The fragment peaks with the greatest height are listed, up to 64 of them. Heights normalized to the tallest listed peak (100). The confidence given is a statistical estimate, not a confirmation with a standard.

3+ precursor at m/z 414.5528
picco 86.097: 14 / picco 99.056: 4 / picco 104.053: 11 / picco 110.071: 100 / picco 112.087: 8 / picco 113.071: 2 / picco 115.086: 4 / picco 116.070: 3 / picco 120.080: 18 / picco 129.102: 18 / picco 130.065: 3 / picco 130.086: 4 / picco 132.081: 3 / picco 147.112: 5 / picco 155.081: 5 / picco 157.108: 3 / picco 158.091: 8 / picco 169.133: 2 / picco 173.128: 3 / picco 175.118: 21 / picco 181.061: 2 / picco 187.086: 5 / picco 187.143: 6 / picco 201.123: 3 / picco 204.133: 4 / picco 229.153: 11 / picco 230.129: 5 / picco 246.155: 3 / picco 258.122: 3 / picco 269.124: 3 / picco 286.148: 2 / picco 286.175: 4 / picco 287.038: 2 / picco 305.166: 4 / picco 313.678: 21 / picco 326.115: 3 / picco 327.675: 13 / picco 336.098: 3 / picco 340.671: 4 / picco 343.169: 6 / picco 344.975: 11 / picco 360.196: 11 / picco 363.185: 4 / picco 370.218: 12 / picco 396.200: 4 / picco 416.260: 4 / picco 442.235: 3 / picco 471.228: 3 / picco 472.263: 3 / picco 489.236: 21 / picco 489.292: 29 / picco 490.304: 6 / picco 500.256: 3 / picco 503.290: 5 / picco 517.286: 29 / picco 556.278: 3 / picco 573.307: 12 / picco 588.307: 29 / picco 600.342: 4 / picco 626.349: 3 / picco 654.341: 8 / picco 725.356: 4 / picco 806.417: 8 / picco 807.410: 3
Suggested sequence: RVNFHVENAR, 99%
Molecular formula: C53H84N20O15
Monoisotopic mass: 1240.6425 Da
Precursor mass error: -4.8 ppm
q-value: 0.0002
Source protein: DNA-directed RNA polymerase subunit alpha (rpoA, A0A0K2G9L2)
Protein positions: 180-189
Order taken from the database: R1-N3
Fragment ions:
picco 86.097: 14 (unassigned) / picco 99.056: 4 (unassigned) / picco 104.053: 11 (unassigned) / picco 110.071: 100 (imm H) / picco 112.087: 8 (imm R-NH3) / picco 113.071: 2 (unassigned) / picco 115.086: 4 (unassigned) / picco 116.070: 3 (unassigned) / picco 120.080: 18 (b2-NH3++) / picco 129.102: 18 (unassigned) / picco 130.065: 3 (unassigned) / picco 130.086: 4 (unassigned) / picco 132.081: 3 (unassigned) / picco 147.112: 5 (unassigned) / picco 155.081: 5 (unassigned) / picco 157.108: 3 (y1-H2O) / picco 158.091: 8 (y1-NH3) / picco 169.133: 2 (unassigned) / picco 173.128: 3 (unassigned) / picco 175.118: 21 (y1) / picco 181.061: 2 (unassigned) / picco 187.086: 5 (unassigned) / picco 187.143: 6 (unassigned) / picco 201.123: 3 (unassigned) / picco 204.133: 4 (unassigned) / picco 229.153: 11 (unassigned) / picco 230.129: 5 (unassigned) / picco 246.155: 3 (y2) / picco 258.122: 3 (unassigned) / picco 269.124: 3 (unassigned) / picco 286.148: 2 (y5-NH3++) / picco 286.175: 4 (unassigned) / picco 287.038: 2 (unassigned) / picco 305.166: 4 (unassigned) / picco 313.678: 21 (unassigned) / picco 326.115: 3 (unassigned) / picco 327.675: 13 (b5++) / picco 336.098: 3 (unassigned) / picco 340.671: 4 (unassigned) / picco 343.169: 6 (y3-NH3) / picco 344.975: 11 (unassigned) / picco 360.196: 11 (y3) / picco 363.185: 4 (y6++) / picco 370.218: 12 (b3) / picco 396.200: 4 (unassigned) / picco 416.260: 4 (unassigned) / picco 442.235: 3 (unassigned) / picco 471.228: 3 (y4-H2O) / picco 472.263: 3 (unassigned) / picco 489.236: 21 (y4) / picco 489.292: 29 (a4) / picco 490.304: 6 (unassigned) / picco 500.256: 3 (b4-NH3) / picco 503.290: 5 (unassigned) / picco 517.286: 29 (b4) / picco 556.278: 3 (unassigned) / picco 573.307: 12 (unassigned) / picco 588.307: 29 (y5) / picco 600.342: 4 (unassigned) / picco 626.349: 3 (a5) / picco 654.341: 8 (b5) / picco 725.356: 4 (y6) / picco 806.417: 8 (unassigned) / picco 807.410: 3 (unassigned)

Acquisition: This one is from Nitrospira moscoviensis. Conditions of this sample: run type: fraction series; strain: M-1; genome: NZ_CP011801.1; material: cells; medium: NOB mineral salts medium with nitrite; setting: membrane bioreactor, steady state; extract: soluble protein fraction, high pH reversed-phase fractionated; fraction: high pH fraction 3. Enzyme used for proteolysis: trypsin. The instrument used was Q Exactive.